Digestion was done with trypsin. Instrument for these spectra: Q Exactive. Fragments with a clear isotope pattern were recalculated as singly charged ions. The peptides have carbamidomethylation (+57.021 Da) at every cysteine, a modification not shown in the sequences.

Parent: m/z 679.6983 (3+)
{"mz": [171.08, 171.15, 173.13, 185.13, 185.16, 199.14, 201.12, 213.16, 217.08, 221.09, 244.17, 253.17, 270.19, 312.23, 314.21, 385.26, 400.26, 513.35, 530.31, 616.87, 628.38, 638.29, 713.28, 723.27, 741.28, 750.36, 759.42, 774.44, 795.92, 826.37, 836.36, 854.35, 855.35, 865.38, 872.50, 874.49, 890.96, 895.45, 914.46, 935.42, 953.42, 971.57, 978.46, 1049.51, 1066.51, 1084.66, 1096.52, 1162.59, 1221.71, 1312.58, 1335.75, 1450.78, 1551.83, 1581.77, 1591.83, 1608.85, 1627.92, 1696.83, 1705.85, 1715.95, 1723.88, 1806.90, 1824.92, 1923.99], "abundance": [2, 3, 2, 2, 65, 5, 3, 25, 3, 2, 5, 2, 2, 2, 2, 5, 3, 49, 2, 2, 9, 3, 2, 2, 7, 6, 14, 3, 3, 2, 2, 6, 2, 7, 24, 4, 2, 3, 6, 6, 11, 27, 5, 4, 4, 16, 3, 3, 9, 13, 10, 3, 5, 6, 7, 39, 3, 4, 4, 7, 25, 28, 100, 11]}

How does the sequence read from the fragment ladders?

Neutral precursor mass: 2036.073 Da, from m/z 679.6983 at charge 3+.

Series: y; read from: C-terminus; start: water plus a proton (19.018):
y2 244.17: +225.15 = a gap (could be K + P, in either order)
y3 400.26: +156.09 = R
y4 513.35: +113.09 = L/I
y5 628.38: +115.03 = D
y6 759.42: +131.04 = M
y7 872.50: +113.08 = L/I
y8 971.57: +99.07 = V
y9 1084.66: +113.09 = L/I
y10 1221.71: +137.05 = H
y11 1335.75: +114.04 = N
y12 1450.78: +115.03 = D
y13 1551.83: +101.05 = T
y14 1608.85: +57.02 = G
y15 1723.88: +115.03 = D
y16 1824.92: +101.04 = T
y17 1923.99: +99.07 = V
Last y ion to MH+: 113.09 = L/I

b-ion series, N-terminus onward, starting at 1.007 (a proton):
b2 213.16: +212.15 = a gap (could be L/I + V, in either order)
b3 314.21: +101.05 = T
b 953.42: +639.21 = an unresolved gap
b 1066.51: +113.09 = L/I

Putting the steps together: LVTDGTDNHLVLMDLR[225.15]. This is not a full sequence. L = Leu or Ile.

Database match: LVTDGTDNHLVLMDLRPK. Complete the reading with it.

PK accounts for the 225.15 gap (calc. 225.148).
The peptide's calculated mass is 2036.072 Da.

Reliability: near certain
Marked peaks:
internal-VT-CO: 173.13
a2: 185.16
internal-VT: 201.12
b2: 213.16
internal-TD: 217.08
y2: 244.17
internal-LR: 270.19
b3: 314.21
y3: 400.26
y4: 513.35
y5: 628.38
y6: 759.42
y14-H2O^2+: 795.92
y7: 872.50
b9-H2O: 935.42
b9: 953.42
y8: 971.57
b10: 1066.51
y9: 1084.66
y10: 1221.71
y11: 1335.75
y12: 1450.78
y13: 1551.83
y14-NH3: 1591.83
y14: 1608.85
y15-H2O: 1705.85
y15: 1723.88
y16-H2O: 1806.90
y16: 1824.92
y17: 1923.99